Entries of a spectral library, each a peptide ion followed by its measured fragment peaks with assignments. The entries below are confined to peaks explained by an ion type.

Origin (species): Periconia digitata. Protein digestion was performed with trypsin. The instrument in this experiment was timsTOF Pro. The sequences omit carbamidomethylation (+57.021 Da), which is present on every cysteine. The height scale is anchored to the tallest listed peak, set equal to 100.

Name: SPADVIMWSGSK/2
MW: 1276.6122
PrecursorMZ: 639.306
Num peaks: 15
378.198 6 y4
470.220 5 b5
546.257 1 y5-H2O
564.280 13 y5
587.295 5 y11-NH3++
630.318 7 p-H2O++
695.311 26 y6
714.351 4 b7
808.400 20 y7
987.450 6 b9
1022.501 13 y9
1093.532 9 y10
1172.576 3 y11-H2O
1190.578 15 y11
1277.611 100 p
Posterior probability: 99%

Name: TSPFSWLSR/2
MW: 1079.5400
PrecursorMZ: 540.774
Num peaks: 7
358.208 2 y3-NH3
481.244 1 y8-H2O++
490.247 1 y8++
561.310 5 y4
648.341 38 y5
795.410 39 y6
892.460 100 y7
Posterior probability: 99%

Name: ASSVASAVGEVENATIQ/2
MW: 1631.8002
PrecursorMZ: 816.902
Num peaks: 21
361.205 50 y3
398.197 16 b5-H2O
556.264 66 b7-H2O
655.339 100 b8-H2O
673.342 89 b8
712.353 29 b9-H2O
774.392 35 y7
859.419 48 b10
903.437 15 y8
958.480 85 b11
960.459 82 y9
1041.513 20 y10-H2O
1059.531 47 y10
1130.570 21 y11
1201.573 20 b13
1272.604 20 b14
1355.639 49 b15-H2O
1373.656 59 b15
1468.724 85 b16-H2O
1469.705 26 b16-NH3
1486.736 16 b16
Posterior probability: 99%